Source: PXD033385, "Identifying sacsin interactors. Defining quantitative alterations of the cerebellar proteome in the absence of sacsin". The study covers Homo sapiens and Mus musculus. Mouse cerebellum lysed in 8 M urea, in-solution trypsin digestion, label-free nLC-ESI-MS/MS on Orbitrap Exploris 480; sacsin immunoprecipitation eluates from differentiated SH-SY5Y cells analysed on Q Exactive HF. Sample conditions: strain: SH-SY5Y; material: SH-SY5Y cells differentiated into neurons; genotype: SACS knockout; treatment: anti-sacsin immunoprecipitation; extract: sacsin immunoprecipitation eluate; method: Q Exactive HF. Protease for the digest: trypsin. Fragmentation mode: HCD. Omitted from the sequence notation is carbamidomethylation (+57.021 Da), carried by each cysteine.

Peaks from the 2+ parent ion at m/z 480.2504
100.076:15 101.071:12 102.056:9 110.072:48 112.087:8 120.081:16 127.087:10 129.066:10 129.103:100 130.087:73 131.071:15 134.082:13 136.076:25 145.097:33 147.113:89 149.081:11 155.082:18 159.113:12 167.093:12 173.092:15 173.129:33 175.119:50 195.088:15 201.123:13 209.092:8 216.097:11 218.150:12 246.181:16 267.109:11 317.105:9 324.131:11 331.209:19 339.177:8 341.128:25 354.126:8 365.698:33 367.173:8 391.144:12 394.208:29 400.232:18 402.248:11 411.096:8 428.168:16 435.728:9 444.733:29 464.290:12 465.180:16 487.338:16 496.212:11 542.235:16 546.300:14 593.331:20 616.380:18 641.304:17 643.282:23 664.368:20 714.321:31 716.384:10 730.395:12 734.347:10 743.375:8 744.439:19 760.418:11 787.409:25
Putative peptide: ATGHEFAVK (confidence 99%)
Mods: none | Calculated monoisotopic mass: 958.4872 Da | Bonds covered: 8 of 8 | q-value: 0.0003 | Protein: Phosphorylase b kinase gamma catalytic chain, liver/testis isoform (PHKG2, P15735)
Annotation: 129.10 y(1)-18, 147.11 y(1), 130.09 y(1)-17, 110.07 immonium H, 145.10 a(2), 365.70 y(6)^2+, 714.32 b(7), 394.21 y(7)^2+, 444.73 y(8)^2+, 787.41 y(7), 643.28 b(6), 593.33 y(5), 155.08 b(2)-18, 120.08 immonium F, 246.18 y(2), 173.09 b(2), 195.09 GH internal, 730.40 y(6), 167.09 GH-28 internal, 464.29 y(4), 496.21 b(5), 324.13 GHE internal, 267.11 HE internal, 102.06 immonium E, 435.73 y(8)-18^2+, 339.18 a(4), 367.17 b(4)